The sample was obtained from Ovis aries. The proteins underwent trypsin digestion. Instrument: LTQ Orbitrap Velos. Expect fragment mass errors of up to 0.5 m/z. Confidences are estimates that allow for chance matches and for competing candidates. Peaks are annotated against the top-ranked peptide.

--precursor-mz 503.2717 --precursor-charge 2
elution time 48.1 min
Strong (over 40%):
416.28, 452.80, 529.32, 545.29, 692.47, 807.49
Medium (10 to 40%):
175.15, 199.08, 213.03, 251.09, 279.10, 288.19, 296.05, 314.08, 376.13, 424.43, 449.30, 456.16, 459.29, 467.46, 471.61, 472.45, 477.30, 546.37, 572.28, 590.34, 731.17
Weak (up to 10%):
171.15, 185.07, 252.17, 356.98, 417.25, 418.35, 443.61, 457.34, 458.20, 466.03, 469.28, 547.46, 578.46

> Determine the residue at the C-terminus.
Arginine (R).

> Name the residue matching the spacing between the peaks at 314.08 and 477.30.
The gap equals 163.22 and corresponds to tyrosine (Y), which has a residue mass of 163.06.

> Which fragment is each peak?
175.15: y1 +R, 288.19: y2 +I, 416.28: y3 +Q, 529.32: y4 +L, 692.47: y5 +Y, 807.49: y6 +D, 452.80: y7++ +P, 199.08: b2 +TP, 314.08: b3 +D, 477.30: b4 +Y, 590.34: b5 +L, 443.61: y7-H2O++, 296.05: b3-H2O, 459.29: b4-H2O, 572.28: b5-H2O, 171.15: a2, 417.25: y3 iso1

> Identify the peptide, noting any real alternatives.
{"TPDYLQIR": "almost certain"}

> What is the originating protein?
Glycosyl transferase family 25 domain-containing protein (JEQ12_003945, A0A836A924), residues 215 to 222; it is shared, with other genes numbering 1.

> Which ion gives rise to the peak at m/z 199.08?
The identity of the m/z 199.08 peak is b2: the first 2 residues (TP), charge 1+.